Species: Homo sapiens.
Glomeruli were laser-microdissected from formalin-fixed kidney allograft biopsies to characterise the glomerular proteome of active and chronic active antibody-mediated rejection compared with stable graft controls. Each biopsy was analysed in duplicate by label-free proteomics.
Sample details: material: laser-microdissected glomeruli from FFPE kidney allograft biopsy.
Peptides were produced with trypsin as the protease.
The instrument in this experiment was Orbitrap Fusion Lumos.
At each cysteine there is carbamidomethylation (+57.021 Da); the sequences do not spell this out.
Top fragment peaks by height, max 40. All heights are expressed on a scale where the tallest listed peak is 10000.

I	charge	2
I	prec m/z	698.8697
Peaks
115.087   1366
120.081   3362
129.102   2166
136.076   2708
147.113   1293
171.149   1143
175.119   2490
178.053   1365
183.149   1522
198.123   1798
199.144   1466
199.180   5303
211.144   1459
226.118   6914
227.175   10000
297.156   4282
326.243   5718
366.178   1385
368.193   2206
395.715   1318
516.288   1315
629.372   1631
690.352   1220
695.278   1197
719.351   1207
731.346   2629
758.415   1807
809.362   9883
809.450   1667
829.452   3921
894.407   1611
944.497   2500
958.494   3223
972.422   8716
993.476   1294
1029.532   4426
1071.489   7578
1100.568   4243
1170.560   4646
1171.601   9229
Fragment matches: 175.119 y1 +R, 516.288 y5, 629.372 y6 +L, 758.415 y7 +E, 829.452 y8 +A, 958.494 y9 +E, 1029.532 y10 +A, 1100.568 y11 +A, 1171.601 y12 +A, 226.118 b2 +PQ, 297.156 b3 +A, 368.193 b4 +A, 198.123 a2, 690.352 prec-NH3++
Candidate peptides:
* PQAAAEAELAAAQR 90%
Theoretical neutral mass: 1395.7106 Da
Error: +10.2 ppm
Explained intensity: 37%
Cleavages seen: 9 of 13
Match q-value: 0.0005
Source protein: Laminin subunit alpha-5 (LAMA5, O15230)
Species: Homo sapiens
Observed mass: 1395.725 Da
Cleavage: one end was not made by the enzyme